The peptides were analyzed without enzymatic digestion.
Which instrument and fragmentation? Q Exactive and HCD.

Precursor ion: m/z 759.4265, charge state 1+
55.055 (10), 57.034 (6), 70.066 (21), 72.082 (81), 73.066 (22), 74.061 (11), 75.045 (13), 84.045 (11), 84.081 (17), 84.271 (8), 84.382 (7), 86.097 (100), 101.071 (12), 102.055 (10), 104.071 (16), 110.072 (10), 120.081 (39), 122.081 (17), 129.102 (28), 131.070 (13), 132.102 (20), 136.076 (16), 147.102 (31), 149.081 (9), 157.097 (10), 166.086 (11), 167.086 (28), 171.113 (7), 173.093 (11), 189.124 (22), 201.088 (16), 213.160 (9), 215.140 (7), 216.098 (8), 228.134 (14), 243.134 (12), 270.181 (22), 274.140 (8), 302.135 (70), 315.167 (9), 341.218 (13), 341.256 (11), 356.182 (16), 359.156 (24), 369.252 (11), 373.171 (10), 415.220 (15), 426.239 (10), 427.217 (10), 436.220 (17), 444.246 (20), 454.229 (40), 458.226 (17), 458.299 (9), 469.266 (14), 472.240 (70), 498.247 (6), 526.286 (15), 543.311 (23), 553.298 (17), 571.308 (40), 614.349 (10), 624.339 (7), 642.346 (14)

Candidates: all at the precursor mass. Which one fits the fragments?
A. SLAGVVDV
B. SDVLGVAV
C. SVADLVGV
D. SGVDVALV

B.

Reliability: confident, 99%
Ions assigned:
mz,ion
72.082,imm. V
86.097,imm. L/I
129.102,int(GV-CO)
157.097,int(GV)
171.113,y2-H2O
189.124,y2
213.160,int(VL)
228.134,int(GVA)
270.181,y3-H2O
274.140,a3
302.135,b3
341.218,int(LGVA)
369.252,int(VLGV)
415.220,b4
444.246,a5
454.229,b5-H2O
458.299,y5
472.240,b5
543.311,a6
553.298,b6-H2O
571.308,b6
614.349,a7
624.339,b7-H2O
642.346,b7